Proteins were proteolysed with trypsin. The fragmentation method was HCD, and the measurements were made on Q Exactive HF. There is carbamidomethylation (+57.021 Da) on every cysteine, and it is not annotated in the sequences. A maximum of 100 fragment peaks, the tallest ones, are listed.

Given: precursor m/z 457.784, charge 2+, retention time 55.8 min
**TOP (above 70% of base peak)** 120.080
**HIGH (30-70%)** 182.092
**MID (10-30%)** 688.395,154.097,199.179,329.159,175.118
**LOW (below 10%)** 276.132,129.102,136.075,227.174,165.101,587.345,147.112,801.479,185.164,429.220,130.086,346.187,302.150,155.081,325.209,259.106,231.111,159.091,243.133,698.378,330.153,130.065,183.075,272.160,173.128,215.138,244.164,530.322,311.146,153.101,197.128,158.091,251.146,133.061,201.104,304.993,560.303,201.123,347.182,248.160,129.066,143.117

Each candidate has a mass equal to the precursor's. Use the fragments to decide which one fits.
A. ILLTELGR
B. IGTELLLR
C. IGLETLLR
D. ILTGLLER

D, namely ILTGLLER. b and y ions matched in the spectrum: 4 for A, 3 for B, 2 for C and 6 for D.

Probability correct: 0.95
Fragment ions:
158.09,y1-NH3
175.12,y1
199.18,a2
227.17,b2
272.16,int. LTG
530.32,y4
587.35,y5
688.40,y6
801.48,y7